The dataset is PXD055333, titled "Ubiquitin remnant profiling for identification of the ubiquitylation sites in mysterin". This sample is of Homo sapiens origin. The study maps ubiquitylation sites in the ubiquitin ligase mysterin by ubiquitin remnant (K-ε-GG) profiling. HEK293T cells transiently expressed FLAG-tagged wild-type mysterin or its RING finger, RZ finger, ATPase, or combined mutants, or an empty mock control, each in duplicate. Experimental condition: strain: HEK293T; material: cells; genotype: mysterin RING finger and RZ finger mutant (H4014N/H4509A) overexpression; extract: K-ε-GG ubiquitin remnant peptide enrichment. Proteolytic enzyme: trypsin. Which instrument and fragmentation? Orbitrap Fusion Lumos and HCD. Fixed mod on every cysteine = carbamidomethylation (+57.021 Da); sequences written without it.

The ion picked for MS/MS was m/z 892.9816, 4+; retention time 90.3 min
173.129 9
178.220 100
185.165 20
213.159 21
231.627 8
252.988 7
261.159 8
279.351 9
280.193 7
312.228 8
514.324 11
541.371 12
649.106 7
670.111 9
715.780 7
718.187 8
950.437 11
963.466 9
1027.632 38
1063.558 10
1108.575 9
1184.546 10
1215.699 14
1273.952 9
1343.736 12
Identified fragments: 185.165 (a(2)) | 213.159 (b(2)) | 312.228 (b(3)) | 514.324 (y(8)^2) | 541.371 (y(5)) | 1027.632 (y(8)) | 1215.699 (y(10))
Rank 1: IVVAGNNEDVSFSRPADLDLIQSTPFK[+114.0429]PLALK [0.60]